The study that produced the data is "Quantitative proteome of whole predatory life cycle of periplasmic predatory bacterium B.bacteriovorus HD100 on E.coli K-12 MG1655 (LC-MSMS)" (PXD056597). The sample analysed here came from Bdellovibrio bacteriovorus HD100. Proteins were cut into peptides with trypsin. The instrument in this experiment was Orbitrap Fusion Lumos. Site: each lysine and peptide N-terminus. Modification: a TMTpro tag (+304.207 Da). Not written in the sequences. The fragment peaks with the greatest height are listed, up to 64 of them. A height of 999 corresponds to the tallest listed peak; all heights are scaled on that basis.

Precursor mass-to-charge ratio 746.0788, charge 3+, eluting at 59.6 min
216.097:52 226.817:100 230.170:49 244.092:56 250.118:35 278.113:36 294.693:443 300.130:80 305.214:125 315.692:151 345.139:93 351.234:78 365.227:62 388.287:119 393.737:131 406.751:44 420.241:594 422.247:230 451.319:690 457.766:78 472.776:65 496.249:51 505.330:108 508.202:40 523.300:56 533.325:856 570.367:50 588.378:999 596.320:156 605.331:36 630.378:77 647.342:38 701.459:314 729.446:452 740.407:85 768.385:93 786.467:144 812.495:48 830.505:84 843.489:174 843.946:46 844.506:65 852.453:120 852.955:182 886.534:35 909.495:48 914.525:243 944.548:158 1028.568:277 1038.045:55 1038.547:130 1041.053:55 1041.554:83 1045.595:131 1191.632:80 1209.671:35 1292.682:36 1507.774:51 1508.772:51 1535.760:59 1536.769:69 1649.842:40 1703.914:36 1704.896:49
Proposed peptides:
1. DIPVGGANYTNEIHK - 99%
Precursor mass error: +0.0 ppm | Backbone bonds with an ion: 14 of 14 | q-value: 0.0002 | Stretches of unproven order: none
Explained peaks:
- int(TN), 216.097
- int(NE), 244.092
- int(NY-CO), 250.118
- int(NY), 278.113
- y2++, 294.693
- int(GGAN), 300.130
- whole tag, 305.214
- int(TNE), 345.139
- y3++, 351.234
- y4-H2O++, 406.751
- b1, 420.241
- y1, 451.319
- y5++, 472.776
- int(PVGGAN), 496.249
- a2, 505.330
- int(YTNE), 508.202
- y6++, 523.300
- b2, 533.325
- y2-H2O, 570.367
- y2, 588.378
- y7-NH3++, 596.320
- b3, 630.378
- y3, 701.459
- b4, 729.446
- prec-NH3+++, 740.407
- b5, 786.467
- y4-H2O, 812.495
- y4, 830.505
- b6, 843.489
- y13-NH3++, 843.946
- y13++, 852.453
- y13++ iso1, 852.955
- a7, 886.534
- b7, 914.525
- y5, 944.548
- b8, 1028.568
- y6, 1045.595
- b9, 1191.632
- b10, 1292.682
- y11, 1507.774
- y11 iso1, 1508.772
- b12, 1535.760
- b12 iso1, 1536.769
- y13, 1703.914